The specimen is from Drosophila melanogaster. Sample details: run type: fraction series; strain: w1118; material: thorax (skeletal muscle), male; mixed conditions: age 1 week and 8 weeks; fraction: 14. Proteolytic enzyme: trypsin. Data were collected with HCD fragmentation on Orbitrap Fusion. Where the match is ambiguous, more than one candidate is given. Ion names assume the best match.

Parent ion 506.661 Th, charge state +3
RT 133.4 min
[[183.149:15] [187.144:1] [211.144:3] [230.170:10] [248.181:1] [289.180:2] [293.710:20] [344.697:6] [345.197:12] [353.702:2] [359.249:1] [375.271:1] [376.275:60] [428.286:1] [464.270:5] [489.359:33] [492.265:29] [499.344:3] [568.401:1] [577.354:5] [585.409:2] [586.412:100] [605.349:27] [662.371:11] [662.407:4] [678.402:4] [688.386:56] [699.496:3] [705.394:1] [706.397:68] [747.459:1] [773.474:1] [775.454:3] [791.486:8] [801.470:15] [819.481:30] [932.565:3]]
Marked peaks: int(LP-CO) = 183.149; int(LP) = 211.144; intact tag = 230.170; y3^2 = 293.710; b1 = 345.197; y1-NH3 = 359.249; y1 = 376.275; a2 = 464.270; y2 = 489.359; b2 = 492.265; y3-H2O = 568.401; a3 = 577.354; y3 = 586.412; b3 = 605.349; a4 = 678.402; b4-H2O = 688.386; y4 = 699.496; b4 = 706.397; a5 = 791.486; b5-H2O = 801.470; b5 = 819.481; b6 = 932.565
Shortlist:
#1 [TMT6plex]-DFITLLPIK[TMT6plex] (secure, 99%)
Modifications: a TMT 6/10/11-plex tag on the N-terminus and a TMT 6/10/11-plex tag on K9
Chemical formula: C68[13C]8H126N12[15N]2O17
Calculated mass: 1516.9634 Da
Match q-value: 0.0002
From protein: Supernumerary limbs, isoform B (slmb, A0A0B4KHK1)
Protein positions: 87-95
Taxon: Drosophila melanogaster
Neutral mass: 1516.961 Da